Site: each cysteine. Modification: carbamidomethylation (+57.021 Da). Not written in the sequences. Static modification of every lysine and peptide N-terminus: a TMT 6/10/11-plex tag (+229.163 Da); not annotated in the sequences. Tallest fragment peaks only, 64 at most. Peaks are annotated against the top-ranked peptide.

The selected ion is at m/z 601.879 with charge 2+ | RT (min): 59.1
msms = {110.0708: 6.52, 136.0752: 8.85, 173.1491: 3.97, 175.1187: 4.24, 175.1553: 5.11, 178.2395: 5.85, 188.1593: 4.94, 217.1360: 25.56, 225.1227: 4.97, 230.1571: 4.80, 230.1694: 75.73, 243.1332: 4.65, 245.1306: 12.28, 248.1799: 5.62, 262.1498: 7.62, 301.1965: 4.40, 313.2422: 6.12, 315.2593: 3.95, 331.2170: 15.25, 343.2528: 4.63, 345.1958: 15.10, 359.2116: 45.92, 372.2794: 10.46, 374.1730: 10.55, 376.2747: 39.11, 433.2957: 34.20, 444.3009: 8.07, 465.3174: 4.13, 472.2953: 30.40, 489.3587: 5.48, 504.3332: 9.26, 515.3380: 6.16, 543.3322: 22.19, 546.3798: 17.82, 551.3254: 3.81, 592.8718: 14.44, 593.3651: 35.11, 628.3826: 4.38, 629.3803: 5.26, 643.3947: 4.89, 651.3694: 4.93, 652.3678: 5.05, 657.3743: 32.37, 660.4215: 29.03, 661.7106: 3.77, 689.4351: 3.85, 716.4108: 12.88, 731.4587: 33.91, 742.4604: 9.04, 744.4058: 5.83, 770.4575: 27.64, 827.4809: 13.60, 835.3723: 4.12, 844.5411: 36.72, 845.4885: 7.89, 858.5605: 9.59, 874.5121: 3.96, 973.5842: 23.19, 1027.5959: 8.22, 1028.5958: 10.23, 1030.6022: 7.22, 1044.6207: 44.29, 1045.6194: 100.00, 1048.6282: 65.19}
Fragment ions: 376.2747 is y1, 433.2957 is y2, 546.3798 is y3, 660.4215 is y4, 731.4587 is y5, 844.5411 is y6, 359.2116 is b1, 472.2953 is b2, 543.3322 is b3, 657.3743 is b4, 770.4575 is b5, 827.4809 is b6, 643.3947 is y4-NH3, 331.2170 is a1, 444.3009 is a2, 515.3380 is a3, 629.3803 is a4, 742.4604 is a5, 592.8718 is parent-H2O^2, 593.3651 is parent-NH3^2, 230.1694 is whole tag
Potential peptides:
1. ELANLGK: secure
Calculated mass: 1201.7436 Da
Intensity explained: 51%
Bonds covered: 6 of 6
Measured neutral mass: 1201.743 Da
Order not fixed by the main ion series: none

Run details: Taxon: Felis catus. Proteolysis: trypsin. The mass spectrometer used for acquisition was Orbitrap Fusion Lumos.